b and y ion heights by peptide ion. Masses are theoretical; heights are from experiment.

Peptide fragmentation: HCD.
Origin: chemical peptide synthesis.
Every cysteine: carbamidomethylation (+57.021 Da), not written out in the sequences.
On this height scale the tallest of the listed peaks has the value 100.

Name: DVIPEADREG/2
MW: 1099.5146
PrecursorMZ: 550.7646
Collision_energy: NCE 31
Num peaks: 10
215.103 40 b2
328.187 6 b3
361.183 4 y3
387.175 81 y7++
443.717 7 y8++
476.210 2 y4
547.247 13 y5
676.290 10 y6
773.342 100 y7
886.427 5 y8

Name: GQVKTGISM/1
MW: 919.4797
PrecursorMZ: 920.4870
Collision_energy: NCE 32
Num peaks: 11
186.087 100 b2
237.090 6 y2
285.156 56 b3
413.251 14 b4
508.244 4 y5
514.298 42 b5
571.320 26 b6
636.339 43 y6
684.404 35 b7
735.407 15 y7
771.436 8 b8

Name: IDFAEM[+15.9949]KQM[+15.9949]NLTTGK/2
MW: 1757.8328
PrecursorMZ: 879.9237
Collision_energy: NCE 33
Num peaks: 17
147.113 29 y1
204.134 88 y2
229.118 43 b2
305.182 100 y3
376.187 52 b3
406.230 87 y4
447.224 26 b4
519.314 27 y5
576.266 29 b5
633.357 24 y6
692.334 14 y12++
765.868 30 y13++
780.392 19 y7
908.451 40 y8
1036.546 15 y9
1312.624 12 y11
1383.661 15 y12

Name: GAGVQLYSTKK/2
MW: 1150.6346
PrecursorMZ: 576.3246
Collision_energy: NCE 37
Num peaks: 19
129.066 39 b2
147.113 23 y1
186.087 96 b3
275.208 33 y2
285.156 51 b4
313.679 3 y5++
376.255 33 y3
413.214 5 b5
434.250 6 y7++
463.287 67 y4
483.785 3 y8++
512.295 10 y9++
526.298 3 b6
547.814 2 y10++
626.351 96 y5
739.435 100 y6
867.493 89 y7
966.562 8 y8
1023.583 24 y9

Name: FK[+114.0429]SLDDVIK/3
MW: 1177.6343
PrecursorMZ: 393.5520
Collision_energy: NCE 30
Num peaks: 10
147.113 71 y1
260.197 82 y2
359.265 27 y3
390.214 19 b2
474.292 46 y4
477.246 18 b3
589.319 100 y5
590.330 31 b4
702.403 16 y6
789.435 55 y7